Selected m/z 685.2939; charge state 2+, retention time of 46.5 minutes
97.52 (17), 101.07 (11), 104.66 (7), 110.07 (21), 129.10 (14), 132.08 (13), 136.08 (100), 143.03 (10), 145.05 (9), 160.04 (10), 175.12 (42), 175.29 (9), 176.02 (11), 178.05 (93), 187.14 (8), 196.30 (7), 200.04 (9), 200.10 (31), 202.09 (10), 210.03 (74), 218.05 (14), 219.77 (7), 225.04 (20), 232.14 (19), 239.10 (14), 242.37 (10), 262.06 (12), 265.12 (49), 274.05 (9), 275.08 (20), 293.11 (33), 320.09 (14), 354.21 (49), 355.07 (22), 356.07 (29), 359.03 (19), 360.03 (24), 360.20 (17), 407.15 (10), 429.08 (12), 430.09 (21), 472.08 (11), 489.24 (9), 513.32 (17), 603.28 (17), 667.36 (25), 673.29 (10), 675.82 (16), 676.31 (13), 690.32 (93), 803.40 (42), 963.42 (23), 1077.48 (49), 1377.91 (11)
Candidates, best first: {"YENC[+57.0215]LSNEQGR": 0.99}
PTMs: carbamidomethylation on C4
Error: +0.3 ppm
Residues whose order the peaks leave open: Y1-E2
Annotation: {"y1 +R": 175.12, "y2 +G": 232.14, "y3 +Q": 360.20, "y4 +E": 489.24, "y5 +N": 603.28, "y6 +S": 690.32, "y7 +L": 803.40, "y8 +C[+57.0215]": 963.42, "y9 +N": 1077.48, "b2 +YE": 293.11, "b3 +N": 407.15, "y6-NH3": 673.29, "a2": 265.12, "int(NC[+57.0215])": 275.08, "immonium Q": 101.07, "immonium Y": 136.08}

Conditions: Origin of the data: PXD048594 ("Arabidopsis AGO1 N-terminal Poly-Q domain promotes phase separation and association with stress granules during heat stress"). Material from Arabidopsis thaliana was analysed. The sample: material: seedlings, GFP immunoprecipitate. Proteins were cut into peptides with trypsin. Recorded on Q Exactive Plus.